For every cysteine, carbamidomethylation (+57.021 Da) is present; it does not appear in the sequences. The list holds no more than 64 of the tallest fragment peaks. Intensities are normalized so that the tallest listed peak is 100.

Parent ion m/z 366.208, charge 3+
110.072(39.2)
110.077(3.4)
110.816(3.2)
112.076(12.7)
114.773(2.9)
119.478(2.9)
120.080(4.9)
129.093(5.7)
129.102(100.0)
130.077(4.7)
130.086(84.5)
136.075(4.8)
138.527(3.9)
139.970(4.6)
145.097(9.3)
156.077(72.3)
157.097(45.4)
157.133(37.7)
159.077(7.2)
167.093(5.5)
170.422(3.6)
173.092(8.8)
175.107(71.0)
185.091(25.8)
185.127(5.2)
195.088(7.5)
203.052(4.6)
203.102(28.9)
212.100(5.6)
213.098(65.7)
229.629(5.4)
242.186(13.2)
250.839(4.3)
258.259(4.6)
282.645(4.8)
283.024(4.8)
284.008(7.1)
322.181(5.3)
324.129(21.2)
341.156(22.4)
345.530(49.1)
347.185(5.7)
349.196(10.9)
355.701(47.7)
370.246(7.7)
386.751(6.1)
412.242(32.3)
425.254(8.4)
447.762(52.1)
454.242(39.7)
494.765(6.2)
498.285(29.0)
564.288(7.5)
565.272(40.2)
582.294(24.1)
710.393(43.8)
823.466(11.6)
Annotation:
110.072	immonium H
145.097	TA-CO internal
156.077	y1+
157.133	AL-CO internal
173.092	TA internal
175.107	a2+
185.091	b2-H2O+
185.127	AL internal
195.088	y2-H2O+
203.102	b2+
213.098	y2+
242.186	LK internal
324.129	y3-NH3+
341.156	y3+
347.185	y6-NH3++
355.701	y6++
370.246	LKQ internal
412.242	y7++
447.762	y8++
454.242	y4+
498.285	y9++
565.272	y5-NH3+
582.294	y5+
710.393	y6+
Best hit: TTALKQLQGH (99%)
Modified residues: none; Chemical formula: C47H81N15O15; Calculated monoisotopic mass: 1095.6037 Da; Cleavages seen: 9 of 9; Source protein: Enolase-phosphatase E1 (ENOPH1, Q9UHY7); Residues: 107-116

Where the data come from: The sample under study is from Homo sapiens. The peptide ions were fragmented by HCD.